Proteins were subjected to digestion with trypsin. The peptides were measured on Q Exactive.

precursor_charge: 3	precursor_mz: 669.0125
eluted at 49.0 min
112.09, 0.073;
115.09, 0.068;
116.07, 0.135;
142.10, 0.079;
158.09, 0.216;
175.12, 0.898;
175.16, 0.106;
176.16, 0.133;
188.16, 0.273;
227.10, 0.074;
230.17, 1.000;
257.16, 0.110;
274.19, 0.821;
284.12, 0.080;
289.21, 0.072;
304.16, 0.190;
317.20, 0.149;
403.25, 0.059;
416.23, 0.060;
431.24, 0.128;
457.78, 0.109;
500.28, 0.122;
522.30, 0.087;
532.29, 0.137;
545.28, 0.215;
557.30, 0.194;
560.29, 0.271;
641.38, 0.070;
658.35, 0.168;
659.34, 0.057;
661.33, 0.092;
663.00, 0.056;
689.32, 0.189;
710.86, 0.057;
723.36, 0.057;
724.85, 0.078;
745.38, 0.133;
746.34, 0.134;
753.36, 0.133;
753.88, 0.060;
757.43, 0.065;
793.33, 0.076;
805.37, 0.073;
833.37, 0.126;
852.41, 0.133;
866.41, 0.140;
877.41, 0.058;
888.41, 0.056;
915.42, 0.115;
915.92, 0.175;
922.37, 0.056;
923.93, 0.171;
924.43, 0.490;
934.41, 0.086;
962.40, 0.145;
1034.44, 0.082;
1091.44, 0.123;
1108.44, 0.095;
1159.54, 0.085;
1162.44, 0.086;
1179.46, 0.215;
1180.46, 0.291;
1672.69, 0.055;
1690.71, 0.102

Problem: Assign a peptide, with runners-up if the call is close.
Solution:
1. [+229.1629]-SNEEGSEEK[+229.1629]GPEVR [near certain, 99%]

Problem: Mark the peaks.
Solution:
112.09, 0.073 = Imm-R-NH3;
115.09, 0.068 = unassigned;
116.07, 0.135 = unassigned;
142.10, 0.079 = unassigned;
158.09, 0.216 = y1-NH3;
175.12, 0.898 = y1;
175.16, 0.106 = unassigned;
176.16, 0.133 = unassigned;
188.16, 0.273 = unassigned;
227.10, 0.074 = unassigned;
230.17, 1.000 = tag ion;
257.16, 0.110 = y2-NH3;
274.19, 0.821 = y2;
284.12, 0.080 = internal GPE;
289.21, 0.072 = a1;
304.16, 0.190 = unassigned;
317.20, 0.149 = b1;
403.25, 0.059 = a2;
416.23, 0.060 = unassigned;
431.24, 0.128 = b2;
457.78, 0.109 = y6 2+;
500.28, 0.122 = y4;
522.30, 0.087 = y7 2+;
532.29, 0.137 = a3;
545.28, 0.215 = unassigned;
557.30, 0.194 = y5;
560.29, 0.271 = b3;
641.38, 0.070 = internal EK[+229.1629]GP;
658.35, 0.168 = unassigned;
659.34, 0.057 = unassigned;
661.33, 0.092 = unassigned;
663.00, 0.056 = unassigned;
689.32, 0.189 = unassigned;
710.86, 0.057 = unassigned;
723.36, 0.057 = unassigned;
724.85, 0.078 = unassigned;
745.38, 0.133 = unassigned;
746.34, 0.134 = unassigned;
753.36, 0.133 = unassigned;
753.88, 0.060 = unassigned;
757.43, 0.065 = unassigned;
793.33, 0.076 = unassigned;
805.37, 0.073 = unassigned;
833.37, 0.126 = unassigned;
852.41, 0.133 = unassigned;
866.41, 0.140 = unassigned;
877.41, 0.058 = unassigned;
888.41, 0.056 = unassigned;
915.42, 0.115 = unassigned;
915.92, 0.175 = unassigned;
922.37, 0.056 = unassigned;
923.93, 0.171 = unassigned;
924.43, 0.490 = unassigned;
934.41, 0.086 = unassigned;
962.40, 0.145 = unassigned;
1034.44, 0.082 = unassigned;
1091.44, 0.123 = unassigned;
1108.44, 0.095 = unassigned;
1159.54, 0.085 = unassigned;
1162.44, 0.086 = unassigned;
1179.46, 0.215 = unassigned;
1180.46, 0.291 = unassigned;
1672.69, 0.055 = unassigned;
1690.71, 0.102 = unassigned

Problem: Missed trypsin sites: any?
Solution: 1, after K9.

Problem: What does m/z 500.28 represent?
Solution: What appears at m/z 500.28 is y4, namely the last 4 residues (PEVR), charge 1+.